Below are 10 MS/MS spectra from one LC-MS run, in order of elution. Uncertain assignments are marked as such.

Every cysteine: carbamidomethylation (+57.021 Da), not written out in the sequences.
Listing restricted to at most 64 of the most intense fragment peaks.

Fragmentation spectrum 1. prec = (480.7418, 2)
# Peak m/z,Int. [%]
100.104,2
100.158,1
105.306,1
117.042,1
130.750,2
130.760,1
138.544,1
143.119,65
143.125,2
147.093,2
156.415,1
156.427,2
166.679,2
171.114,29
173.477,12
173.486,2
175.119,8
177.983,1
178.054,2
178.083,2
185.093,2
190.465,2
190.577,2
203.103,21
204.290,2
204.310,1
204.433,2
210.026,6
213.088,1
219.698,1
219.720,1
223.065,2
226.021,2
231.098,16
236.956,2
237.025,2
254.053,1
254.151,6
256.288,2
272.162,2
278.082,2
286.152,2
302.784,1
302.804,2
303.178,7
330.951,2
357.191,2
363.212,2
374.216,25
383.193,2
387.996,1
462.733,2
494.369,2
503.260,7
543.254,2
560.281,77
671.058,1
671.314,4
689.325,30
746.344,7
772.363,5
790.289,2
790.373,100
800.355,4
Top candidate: AVTEGEAGAR, probability 99%
Ion assignments:
790.37,y8
560.28,y6
143.12,a2
689.33,y7
171.11,b2
374.22,y4
203.10,TE-CO internal
231.10,TE internal
175.12,y1
303.18,y3
503.26,y5
254.15,b3-H2O
772.36,y8-H2O
671.31,y7-H2O
286.15,y3-NH3
272.16,b3
357.19,y4-NH3
543.25,y6-NH3
383.19,b4-H2O
213.09,TE-H2O internal

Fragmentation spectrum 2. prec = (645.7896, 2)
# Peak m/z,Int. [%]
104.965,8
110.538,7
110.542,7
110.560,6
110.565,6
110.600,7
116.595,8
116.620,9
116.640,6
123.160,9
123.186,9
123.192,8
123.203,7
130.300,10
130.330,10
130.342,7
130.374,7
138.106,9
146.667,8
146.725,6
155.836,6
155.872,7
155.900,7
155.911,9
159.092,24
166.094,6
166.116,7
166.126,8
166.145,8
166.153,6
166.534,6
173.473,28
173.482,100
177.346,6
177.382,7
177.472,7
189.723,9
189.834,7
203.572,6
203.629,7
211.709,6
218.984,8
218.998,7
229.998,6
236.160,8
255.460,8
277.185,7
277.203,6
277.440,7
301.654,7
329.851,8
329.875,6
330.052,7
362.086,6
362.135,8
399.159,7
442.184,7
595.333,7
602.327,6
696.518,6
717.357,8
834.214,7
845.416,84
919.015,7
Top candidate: GSDWGADQEVAR, probability 90%
Ion assignments:
845.42,y8
159.09,imm(W)
717.36,y6
602.33,y5

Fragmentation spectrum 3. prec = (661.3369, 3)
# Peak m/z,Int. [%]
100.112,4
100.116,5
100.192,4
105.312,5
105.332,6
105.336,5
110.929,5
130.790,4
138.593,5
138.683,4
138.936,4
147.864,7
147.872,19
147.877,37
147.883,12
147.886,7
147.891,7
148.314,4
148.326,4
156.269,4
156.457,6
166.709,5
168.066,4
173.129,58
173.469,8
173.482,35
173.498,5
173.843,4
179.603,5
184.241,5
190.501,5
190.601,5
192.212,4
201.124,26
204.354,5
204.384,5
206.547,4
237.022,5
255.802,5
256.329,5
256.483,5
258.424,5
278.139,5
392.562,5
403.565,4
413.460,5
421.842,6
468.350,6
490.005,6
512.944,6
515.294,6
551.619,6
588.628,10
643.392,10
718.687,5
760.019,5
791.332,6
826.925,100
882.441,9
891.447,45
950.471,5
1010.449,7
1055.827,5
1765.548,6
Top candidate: TVEPESERPQADKPATAR, probability 60%
Ion assignments:
826.93,y15++
173.13,a2
891.45,y16++
201.12,b2
643.39,y6
882.44,y16-H2O++
515.29,y5
551.62,y15+++

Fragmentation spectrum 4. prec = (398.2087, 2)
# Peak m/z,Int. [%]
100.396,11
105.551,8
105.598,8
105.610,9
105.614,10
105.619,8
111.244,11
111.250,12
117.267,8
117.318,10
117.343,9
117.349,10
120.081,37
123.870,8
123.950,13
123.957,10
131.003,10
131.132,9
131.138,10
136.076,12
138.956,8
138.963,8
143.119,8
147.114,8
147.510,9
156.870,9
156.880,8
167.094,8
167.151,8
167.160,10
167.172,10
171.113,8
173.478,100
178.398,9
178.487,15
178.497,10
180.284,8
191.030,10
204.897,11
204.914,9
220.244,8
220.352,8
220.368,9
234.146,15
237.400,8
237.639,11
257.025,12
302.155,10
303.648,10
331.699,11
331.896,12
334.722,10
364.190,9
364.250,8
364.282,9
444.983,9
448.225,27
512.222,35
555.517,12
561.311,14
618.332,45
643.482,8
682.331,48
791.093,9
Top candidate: LGIMM(+15.99)SK, probability 60%; LGIM(+15.99)MSK, probability 30%
Ion assignments for the leading candidate:
682.33,y6
618.33,y6-CH4SO
512.22,y4
448.23,y4-CH4SO
234.15,y2
561.31,y5-CH4SO
147.11,y1
143.12,a2
171.11,b2

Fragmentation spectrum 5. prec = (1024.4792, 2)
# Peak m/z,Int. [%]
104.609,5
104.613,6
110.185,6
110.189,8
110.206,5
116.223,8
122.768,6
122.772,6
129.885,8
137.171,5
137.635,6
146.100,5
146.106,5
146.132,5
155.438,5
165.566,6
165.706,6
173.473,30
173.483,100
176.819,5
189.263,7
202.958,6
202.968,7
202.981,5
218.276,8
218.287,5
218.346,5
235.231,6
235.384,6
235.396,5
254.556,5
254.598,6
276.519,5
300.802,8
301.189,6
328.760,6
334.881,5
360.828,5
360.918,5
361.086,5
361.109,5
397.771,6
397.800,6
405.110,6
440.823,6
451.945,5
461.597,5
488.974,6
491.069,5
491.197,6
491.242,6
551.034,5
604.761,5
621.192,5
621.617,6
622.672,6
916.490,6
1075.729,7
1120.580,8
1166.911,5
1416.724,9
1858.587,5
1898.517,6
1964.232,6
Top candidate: INCEDPQAGFSPNSGLVSR, probability 60%
Ion assignments:
1416.72,y14
1120.58,y11
916.49,y9

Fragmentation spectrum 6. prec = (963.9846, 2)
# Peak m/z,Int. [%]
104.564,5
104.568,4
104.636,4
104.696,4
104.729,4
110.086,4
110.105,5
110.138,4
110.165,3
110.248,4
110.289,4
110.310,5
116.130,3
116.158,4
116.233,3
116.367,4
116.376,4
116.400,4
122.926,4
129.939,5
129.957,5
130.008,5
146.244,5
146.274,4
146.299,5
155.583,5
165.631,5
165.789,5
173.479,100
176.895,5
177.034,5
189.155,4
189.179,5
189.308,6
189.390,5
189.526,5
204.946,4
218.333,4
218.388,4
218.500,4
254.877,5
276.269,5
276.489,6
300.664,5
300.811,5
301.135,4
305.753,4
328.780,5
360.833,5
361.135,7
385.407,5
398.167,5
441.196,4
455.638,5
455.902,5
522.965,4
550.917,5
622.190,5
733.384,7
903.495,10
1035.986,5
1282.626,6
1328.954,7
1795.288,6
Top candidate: TTIDTLDYTGISLNQGSK, probability 60%
Ion assignments:
903.50,y9
733.38,y7
1282.63,y12

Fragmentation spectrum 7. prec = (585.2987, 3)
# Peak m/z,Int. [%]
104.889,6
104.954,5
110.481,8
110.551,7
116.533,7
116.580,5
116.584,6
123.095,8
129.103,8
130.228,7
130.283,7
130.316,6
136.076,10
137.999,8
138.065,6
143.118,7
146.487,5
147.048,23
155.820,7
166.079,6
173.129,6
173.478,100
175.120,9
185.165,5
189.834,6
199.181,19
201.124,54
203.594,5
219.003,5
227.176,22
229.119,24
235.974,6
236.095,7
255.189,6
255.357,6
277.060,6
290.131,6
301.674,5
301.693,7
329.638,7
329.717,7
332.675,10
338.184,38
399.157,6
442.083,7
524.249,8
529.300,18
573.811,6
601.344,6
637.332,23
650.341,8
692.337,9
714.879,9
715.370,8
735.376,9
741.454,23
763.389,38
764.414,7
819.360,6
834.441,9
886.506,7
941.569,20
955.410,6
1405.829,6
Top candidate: IDPETGHGLVTDVCLK, probability 90%
Ion assignments:
201.12,a2
763.39,y14++
229.12,b2
834.44,y7
735.38,y6
650.34,y12++
129.10,y1-H2O

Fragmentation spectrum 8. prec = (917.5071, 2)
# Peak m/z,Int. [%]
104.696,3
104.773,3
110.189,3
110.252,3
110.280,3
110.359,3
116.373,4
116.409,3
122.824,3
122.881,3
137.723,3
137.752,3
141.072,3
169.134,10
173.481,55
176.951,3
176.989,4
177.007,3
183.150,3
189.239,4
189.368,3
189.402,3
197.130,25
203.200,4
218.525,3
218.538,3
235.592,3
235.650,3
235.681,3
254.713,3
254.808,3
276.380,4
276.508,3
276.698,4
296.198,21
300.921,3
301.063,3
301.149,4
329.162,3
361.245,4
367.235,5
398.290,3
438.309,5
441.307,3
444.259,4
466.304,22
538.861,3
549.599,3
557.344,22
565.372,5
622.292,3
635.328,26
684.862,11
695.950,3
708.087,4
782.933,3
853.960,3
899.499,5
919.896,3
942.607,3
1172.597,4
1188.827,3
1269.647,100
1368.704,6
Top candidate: LGVPVVPGSEGAVDIPTAR, probability 90%
Ion assignments:
1269.65,y13
635.33,y13++
197.13,VP internal
466.30,b5
557.34,y5
296.20,VPV internal
684.86,y14++
169.13,VP-CO internal
565.37,b6
367.24,b4
438.31,a5
899.50,y9
1172.60,y12
444.26,y4

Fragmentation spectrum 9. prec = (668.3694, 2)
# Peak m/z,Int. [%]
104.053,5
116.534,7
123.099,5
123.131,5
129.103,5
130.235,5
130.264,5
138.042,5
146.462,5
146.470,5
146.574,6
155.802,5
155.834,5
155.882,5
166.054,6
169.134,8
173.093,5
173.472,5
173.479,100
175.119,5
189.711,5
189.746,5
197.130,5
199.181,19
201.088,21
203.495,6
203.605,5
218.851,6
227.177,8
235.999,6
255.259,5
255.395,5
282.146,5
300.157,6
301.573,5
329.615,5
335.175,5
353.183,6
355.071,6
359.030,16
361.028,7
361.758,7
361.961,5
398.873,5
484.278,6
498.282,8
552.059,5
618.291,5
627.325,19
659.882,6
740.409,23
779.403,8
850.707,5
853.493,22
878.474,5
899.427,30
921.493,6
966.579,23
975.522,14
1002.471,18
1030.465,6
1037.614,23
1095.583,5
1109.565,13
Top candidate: LLSTGPSYAWLK, probability 60%
Ion assignments:
199.18,a2
1109.57,y10
227.18,b2
921.49,y8
129.10,y1-H2O
Probably co-isolated: EAVALLLEHSVR, charge 2, m/z 668.88; its peaks: y1 175.12, b2 201.09, b3 300.16, b5 484.28, y4 498.28, y5 627.33, y6 740.41, y7 853.49, y8 966.58, y9 1037.61

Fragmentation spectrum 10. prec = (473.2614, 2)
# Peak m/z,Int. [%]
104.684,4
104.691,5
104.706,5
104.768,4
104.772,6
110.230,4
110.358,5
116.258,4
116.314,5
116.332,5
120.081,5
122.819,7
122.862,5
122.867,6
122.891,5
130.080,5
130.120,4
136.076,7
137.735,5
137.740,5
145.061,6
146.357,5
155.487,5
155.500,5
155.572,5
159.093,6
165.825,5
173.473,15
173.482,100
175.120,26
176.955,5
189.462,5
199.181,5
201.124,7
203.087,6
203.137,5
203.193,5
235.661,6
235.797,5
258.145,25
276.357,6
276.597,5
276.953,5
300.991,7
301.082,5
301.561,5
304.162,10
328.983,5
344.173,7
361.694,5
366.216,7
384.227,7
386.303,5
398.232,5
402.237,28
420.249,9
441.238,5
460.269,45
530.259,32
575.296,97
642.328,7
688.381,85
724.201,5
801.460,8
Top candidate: SGLLDVWR, probability 99%
Ion assignments:
575.30,y4
688.38,y5
460.27,y3
175.12,y1
258.15,b3
801.46,y6
344.17,y2-NH3
159.09,imm(W)
145.06,b2

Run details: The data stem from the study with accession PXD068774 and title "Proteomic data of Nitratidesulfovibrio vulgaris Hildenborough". Sampled organism(s): Nitratidesulfovibrio vulgaris str. Hildenborough. Enzymatic digestion was performed using trypsin. Which instrument and fragmentation? Orbitrap Fusion and HCD.